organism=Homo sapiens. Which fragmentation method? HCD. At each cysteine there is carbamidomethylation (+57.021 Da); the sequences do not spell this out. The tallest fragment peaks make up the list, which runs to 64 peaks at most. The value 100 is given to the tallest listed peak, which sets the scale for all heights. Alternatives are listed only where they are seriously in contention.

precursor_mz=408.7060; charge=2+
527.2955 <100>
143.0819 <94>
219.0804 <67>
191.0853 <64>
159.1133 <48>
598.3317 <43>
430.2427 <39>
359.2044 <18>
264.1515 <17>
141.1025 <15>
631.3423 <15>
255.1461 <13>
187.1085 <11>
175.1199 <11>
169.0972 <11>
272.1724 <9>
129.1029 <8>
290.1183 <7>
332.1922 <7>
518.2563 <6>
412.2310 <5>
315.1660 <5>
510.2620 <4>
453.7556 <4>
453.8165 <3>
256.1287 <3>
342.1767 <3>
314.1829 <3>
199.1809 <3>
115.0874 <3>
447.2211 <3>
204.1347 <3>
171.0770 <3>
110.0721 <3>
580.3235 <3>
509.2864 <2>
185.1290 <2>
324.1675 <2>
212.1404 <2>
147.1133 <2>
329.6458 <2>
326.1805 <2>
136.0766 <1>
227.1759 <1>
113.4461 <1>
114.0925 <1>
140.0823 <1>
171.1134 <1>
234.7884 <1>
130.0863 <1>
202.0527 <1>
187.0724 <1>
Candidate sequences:
- SMAPASPR [confident, 99%]
Mods: none
Chemical formula: C33H57N11O11S
Explained intensity: 64%
Backbone bonds with an ion: 6 of 7
Protein match: Coronin-2A (CORO2A, Q92828)
Protein positions: 418-425
Species: Homo sapiens
Precursor neutral mass: 815.397 Da
Order not shown by the fragments: S1-M2
Peak annotations: y5 (527.30), b2 (219.08), a2 (191.09), y6 (598.33), y4 (430.24), y3 (359.20), y5(2+) (264.15), AP-CO internal (141.10), y2-NH3 (255.15), y1 (175.12), AP internal (169.10), y2 (272.17), b3 (290.12), y4-H2O (412.23), PAS internal (256.13), y3-NH3 (342.18), y6-H2O (580.32), y5-H2O (509.29)